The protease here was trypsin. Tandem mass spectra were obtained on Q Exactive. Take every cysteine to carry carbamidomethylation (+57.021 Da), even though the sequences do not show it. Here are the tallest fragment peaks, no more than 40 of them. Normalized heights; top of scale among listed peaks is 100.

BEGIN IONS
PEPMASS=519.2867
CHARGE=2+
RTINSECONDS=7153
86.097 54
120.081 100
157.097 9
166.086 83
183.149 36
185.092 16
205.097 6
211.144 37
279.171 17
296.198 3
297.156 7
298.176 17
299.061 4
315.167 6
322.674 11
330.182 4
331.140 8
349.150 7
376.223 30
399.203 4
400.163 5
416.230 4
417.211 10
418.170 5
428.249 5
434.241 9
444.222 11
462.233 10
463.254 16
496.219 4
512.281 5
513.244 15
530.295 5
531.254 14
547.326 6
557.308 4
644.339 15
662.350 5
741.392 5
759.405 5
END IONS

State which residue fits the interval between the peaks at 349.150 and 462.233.
The spacing comes out at 113.083. That corresponds to leucine or isoleucine (L/I), residue mass 113.084.

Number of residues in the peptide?
10 residues.

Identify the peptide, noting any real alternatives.
FGGSLLSPLF
Certainty: 0.99

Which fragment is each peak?
166.086: y1; 279.171: y2; 376.223: y3; 463.254: y4; 205.097: b2; 349.150: b4; 462.233: b5; 662.350: b7; 759.405: b8; 331.140: b4-H2O; 444.222: b5-H2O; 557.308: b6-H2O; 644.339: b7-H2O; 741.392: b8-H2O; 434.241: a5; 157.097: int SP-CO; 183.149: int PL-CO; 185.092: int SP; 211.144: int PL; 298.176: int LSP; 315.167: int GGSL; 86.097: immonium L/I; 120.081: immonium F

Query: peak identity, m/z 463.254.
The ion y4 gives the peak at m/z 463.254; it corresponds to the last 4 residues (SPLF), charge 1+.

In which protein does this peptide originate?
OmpW family protein (EHO51_14550, A0A3G8M7G7, Methylocystis rosea), residues 557 to 566 (not unique: other genes encoding it, 1).